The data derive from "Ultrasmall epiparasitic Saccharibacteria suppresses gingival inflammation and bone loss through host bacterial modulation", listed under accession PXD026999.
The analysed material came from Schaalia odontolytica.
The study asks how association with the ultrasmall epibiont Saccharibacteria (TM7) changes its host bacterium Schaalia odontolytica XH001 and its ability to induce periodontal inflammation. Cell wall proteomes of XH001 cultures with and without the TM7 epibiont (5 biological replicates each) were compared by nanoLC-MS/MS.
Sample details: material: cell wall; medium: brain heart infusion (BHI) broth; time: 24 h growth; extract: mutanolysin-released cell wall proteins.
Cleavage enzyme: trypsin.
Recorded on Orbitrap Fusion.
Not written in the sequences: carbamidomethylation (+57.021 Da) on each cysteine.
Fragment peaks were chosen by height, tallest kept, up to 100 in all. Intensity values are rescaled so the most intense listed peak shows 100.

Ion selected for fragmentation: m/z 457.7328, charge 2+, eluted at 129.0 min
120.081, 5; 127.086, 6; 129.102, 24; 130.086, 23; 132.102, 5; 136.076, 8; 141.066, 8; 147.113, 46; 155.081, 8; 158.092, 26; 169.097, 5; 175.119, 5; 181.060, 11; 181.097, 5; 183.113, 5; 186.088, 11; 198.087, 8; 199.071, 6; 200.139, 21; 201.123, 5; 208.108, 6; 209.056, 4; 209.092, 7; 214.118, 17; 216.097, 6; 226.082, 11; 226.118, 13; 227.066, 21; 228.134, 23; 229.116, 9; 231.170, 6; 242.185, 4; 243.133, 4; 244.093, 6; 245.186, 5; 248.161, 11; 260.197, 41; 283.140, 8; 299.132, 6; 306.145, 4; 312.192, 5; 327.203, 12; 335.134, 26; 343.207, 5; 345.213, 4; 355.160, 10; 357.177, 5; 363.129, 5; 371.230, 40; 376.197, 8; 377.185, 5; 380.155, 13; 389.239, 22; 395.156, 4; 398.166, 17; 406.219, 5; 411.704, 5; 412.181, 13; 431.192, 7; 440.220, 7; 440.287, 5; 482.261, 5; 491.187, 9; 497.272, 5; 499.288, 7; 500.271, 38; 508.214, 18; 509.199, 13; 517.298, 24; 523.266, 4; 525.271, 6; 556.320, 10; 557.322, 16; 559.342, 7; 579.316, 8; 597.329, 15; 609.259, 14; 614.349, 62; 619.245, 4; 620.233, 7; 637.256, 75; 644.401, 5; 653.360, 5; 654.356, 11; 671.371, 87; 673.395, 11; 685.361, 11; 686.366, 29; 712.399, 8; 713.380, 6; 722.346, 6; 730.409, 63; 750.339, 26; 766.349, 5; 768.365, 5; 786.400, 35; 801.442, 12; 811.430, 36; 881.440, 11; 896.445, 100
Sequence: QDGPQELK [0.99]
PTMs: none; Precursor mass error: +0.6 ppm
Marked peaks: 671.371 (y6), 637.256 (b6-H2O), 614.349 (y5), 147.113 (y1), 260.197 (y2), 371.230 (y3-H2O), 500.271 (y4-NH3), 786.400 (y7), 750.339 (b7-H2O), 129.102 (y1-H2O), 517.298 (y4), 130.086 (y1-NH3), 389.239 (y3), 227.066 (b2-NH3), 508.214 (b5-H2O), 398.166 (b4), 597.329 (y5-NH3), 509.199 (b5-NH3), 226.118 (int PQ), 380.155 (b4-H2O), 412.181 (int GPQE), 226.082 (b2-H2O), 355.160 (int PQE), 283.140 (int GPQ), 155.081 (int GP), 499.288 (y4-H2O), 244.093 (b2), 127.086 (int GP-CO), 216.097 (a2), 653.360 (y6-H2O), 243.133 (int EL), 242.185 (y2-H2O)